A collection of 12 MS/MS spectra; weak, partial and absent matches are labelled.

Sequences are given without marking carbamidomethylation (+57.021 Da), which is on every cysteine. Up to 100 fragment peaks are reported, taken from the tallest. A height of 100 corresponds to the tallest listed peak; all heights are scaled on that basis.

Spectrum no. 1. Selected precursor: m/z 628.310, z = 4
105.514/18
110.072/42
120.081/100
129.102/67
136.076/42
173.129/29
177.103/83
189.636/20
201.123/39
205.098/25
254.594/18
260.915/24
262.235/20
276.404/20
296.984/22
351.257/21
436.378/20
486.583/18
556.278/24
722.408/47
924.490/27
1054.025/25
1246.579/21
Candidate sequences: not identified

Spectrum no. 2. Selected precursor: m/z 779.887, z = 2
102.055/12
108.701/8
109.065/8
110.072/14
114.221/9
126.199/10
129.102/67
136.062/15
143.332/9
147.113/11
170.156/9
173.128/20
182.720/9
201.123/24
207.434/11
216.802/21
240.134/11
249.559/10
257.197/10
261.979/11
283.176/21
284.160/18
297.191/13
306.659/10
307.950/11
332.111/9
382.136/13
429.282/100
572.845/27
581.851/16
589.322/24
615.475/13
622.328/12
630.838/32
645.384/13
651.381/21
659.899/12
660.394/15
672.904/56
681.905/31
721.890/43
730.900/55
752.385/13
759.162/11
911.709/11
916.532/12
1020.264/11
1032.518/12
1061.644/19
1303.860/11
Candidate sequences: no confident match

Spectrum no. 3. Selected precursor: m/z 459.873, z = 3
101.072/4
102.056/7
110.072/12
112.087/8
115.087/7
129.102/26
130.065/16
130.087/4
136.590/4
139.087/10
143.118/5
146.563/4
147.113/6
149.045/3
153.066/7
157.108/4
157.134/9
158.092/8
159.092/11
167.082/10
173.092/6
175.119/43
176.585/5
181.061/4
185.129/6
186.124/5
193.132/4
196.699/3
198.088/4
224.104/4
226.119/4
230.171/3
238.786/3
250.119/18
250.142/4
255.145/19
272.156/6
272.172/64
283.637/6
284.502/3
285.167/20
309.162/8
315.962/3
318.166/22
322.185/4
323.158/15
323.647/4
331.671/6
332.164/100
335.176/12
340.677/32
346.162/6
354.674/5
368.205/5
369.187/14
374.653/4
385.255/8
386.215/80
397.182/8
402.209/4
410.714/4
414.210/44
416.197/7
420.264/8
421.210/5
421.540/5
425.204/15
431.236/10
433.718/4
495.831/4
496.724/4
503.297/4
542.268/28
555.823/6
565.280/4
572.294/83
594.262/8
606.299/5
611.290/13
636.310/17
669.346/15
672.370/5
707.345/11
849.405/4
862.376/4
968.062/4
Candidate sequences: no reliable match

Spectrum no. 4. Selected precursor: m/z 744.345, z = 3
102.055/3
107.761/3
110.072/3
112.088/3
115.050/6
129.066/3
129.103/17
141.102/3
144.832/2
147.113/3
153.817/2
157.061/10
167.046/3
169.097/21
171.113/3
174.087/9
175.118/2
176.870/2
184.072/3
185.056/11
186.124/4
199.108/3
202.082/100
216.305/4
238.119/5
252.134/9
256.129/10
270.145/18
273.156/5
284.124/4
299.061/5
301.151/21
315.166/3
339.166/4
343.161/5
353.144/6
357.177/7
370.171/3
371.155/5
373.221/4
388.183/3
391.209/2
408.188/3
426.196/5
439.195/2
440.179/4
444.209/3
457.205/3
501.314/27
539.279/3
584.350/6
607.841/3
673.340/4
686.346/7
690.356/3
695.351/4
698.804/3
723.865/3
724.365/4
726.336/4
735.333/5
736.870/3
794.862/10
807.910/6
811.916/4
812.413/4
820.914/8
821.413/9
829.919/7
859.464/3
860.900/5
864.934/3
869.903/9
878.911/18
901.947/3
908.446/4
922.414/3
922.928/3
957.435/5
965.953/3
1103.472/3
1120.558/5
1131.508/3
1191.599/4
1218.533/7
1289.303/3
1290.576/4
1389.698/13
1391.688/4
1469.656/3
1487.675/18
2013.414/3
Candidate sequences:
  SNVSSPATPTASSSSSTT[+79.9663]PTRK 0.90
Modifications: phosphorylation on T18
Monoisotopic mass: 2230.0114 Da
Protein's organism: Homo sapiens
Peak assignments: imm(R-NH3) (112.09), y1-H2O+ (129.10), internal PA-CO (141.10), y1+ (147.11), internal PA (169.10), internal TP-CO (171.11), a2+ (174.09), b2-H2O+ (184.07), b2-NH3+ (185.06), internal TP (199.11), b2+ (202.08), internal SPA-H2O (238.12), internal PAT-H2O (252.13), internal SPA (256.13), internal PAT (270.15), a3+ (273.16), b3-NH3+ (284.12), b3+ (301.15), internal SSPA (343.16), internal SPAT (357.18), b4-H2O+ (370.17), b4-NH3+ (371.16), b4+ (388.18), internal PTASS (444.21), b5-H2O+ (457.21), y4+ (501.31), internal PATPTA (539.28), y5-H3PO4+ (584.35), y14-H3PO4++ (695.35), b8-H2O+ (726.34), y14-H2O++ (735.33), y15++ (794.86), y17-H3PO4++ (829.92), y8-H3PO4+ (859.46), y17-H2O++ (869.90), y17++ (878.91), y8+ (957.44), y11-H3PO4+ (1120.56), y10+ (1131.51), y12-H3PO4+ (1191.60), y11+ (1218.53), y14-H3PO4+ (1389.70), y14-H2O+ (1469.66), y14+ (1487.68)

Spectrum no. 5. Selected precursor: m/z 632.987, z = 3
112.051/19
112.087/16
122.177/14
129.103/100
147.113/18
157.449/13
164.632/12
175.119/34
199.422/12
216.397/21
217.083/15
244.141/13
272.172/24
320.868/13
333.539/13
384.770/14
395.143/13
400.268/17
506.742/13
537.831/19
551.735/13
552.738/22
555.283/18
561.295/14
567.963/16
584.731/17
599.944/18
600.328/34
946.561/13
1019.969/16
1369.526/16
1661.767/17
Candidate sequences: no peptide assigned

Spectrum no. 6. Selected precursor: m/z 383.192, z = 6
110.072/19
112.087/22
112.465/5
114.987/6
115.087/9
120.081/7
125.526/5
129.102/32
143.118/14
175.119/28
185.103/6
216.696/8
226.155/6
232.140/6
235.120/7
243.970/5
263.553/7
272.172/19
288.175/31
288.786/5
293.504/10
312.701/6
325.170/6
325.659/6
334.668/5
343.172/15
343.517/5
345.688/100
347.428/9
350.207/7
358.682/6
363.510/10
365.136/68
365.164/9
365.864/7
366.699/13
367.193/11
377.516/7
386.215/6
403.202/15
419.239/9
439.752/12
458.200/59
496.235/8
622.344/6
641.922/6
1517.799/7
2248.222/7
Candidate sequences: unassigned

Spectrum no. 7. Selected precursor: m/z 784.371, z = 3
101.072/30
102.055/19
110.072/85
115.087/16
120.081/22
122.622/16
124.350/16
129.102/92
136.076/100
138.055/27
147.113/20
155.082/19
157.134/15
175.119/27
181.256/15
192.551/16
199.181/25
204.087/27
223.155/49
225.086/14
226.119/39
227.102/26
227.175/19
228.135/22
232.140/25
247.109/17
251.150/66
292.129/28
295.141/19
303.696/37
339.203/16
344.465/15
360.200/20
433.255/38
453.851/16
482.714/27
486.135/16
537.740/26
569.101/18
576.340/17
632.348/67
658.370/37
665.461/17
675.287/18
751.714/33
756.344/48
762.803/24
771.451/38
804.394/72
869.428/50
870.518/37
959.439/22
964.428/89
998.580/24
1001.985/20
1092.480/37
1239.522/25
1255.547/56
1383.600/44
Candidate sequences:
  HLLS[+79.9663]PQLVQYQCGDSGKQGR 0.99
Modifications: phosphorylation on S4
Monoisotopic mass: 2350.0889 Da
Protein's organism: Homo sapiens
Peak assignments: imm(Q) (101.07), imm(H) (110.07), imm(Y) (136.08), y1+ (175.12), internal LL-CO (199.18), a2+ (223.16), internal PQ (226.12), internal LL (227.18), internal VQ (228.14), y2+ (232.14), b2+ (251.15), internal QY (292.13), internal PQL (339.20), y3+ (360.20), b4-H3PO4+ (433.26), y9++ (482.71), y10-H2O++ (537.74), y6+ (632.35), b6-H3PO4+ (658.37), prec-H3PO4+++ (751.71), b6+ (756.34), b7-H3PO4+ (771.45), y8+ (804.39), b7+ (869.43), b8-H3PO4+ (870.52), y9+ (964.43), b9-H3PO4+ (998.58), y18-H3PO4++ (1001.99), y10+ (1092.48), y11+ (1255.55), y12+ (1383.60)

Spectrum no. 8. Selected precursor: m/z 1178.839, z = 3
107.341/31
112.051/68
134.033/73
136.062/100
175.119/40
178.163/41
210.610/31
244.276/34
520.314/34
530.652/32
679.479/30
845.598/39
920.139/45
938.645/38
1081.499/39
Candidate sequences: unassigned

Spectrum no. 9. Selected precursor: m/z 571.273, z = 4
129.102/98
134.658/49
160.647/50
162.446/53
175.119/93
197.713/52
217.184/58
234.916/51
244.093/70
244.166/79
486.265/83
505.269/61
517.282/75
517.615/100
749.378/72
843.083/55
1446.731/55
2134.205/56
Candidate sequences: unassigned

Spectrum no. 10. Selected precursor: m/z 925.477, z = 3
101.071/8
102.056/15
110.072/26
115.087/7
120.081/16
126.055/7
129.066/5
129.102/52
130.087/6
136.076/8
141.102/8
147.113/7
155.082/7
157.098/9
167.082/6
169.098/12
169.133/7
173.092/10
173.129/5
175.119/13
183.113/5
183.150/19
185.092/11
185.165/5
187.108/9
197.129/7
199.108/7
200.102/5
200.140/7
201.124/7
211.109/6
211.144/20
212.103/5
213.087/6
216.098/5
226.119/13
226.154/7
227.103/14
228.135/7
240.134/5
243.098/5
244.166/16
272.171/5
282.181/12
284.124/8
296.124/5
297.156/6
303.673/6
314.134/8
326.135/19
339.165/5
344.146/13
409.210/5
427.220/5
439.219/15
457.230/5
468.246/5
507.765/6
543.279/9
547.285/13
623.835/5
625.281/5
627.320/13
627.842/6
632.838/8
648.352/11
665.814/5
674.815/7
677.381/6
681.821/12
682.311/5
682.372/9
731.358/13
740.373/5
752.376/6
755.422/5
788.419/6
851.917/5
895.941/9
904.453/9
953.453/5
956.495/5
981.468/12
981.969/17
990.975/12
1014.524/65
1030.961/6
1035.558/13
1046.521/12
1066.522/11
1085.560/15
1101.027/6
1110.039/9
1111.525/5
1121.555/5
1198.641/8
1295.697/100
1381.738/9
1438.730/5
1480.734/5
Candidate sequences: unassigned

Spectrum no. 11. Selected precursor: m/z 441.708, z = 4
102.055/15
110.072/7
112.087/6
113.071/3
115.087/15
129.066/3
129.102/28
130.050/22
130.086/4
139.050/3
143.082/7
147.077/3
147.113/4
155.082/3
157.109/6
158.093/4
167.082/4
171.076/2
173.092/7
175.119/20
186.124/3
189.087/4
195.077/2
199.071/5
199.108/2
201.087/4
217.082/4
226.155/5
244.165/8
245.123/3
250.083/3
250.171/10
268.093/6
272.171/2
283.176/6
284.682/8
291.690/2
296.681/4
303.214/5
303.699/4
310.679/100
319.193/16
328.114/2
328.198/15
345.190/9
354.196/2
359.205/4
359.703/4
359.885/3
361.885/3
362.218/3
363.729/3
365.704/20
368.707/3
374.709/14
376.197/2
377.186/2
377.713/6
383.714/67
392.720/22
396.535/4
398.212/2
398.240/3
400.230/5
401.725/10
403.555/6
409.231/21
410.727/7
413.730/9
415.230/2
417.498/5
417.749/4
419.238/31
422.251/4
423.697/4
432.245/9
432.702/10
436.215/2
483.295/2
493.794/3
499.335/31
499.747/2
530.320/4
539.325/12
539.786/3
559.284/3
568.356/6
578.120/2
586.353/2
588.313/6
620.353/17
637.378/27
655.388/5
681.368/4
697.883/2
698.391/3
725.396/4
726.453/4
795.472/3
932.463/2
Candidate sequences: no reliable match

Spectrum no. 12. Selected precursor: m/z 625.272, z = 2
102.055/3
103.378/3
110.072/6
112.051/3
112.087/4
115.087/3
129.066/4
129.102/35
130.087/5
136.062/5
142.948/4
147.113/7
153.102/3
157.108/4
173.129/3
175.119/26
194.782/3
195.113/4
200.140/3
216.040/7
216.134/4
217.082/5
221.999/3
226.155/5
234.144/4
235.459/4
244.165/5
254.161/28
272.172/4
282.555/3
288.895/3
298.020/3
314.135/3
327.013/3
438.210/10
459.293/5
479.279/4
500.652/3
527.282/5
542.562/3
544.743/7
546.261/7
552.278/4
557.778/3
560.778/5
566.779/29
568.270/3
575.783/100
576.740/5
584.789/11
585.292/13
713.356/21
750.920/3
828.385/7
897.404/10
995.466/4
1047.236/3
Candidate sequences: none found

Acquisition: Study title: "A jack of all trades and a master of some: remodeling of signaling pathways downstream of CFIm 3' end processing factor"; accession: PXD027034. The origin of the sample is Homo sapiens. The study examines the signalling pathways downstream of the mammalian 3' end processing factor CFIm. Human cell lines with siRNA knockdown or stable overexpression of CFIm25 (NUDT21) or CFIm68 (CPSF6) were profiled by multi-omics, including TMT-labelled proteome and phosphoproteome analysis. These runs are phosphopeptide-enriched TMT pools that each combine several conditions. Acquisition instrument: Q Exactive HF.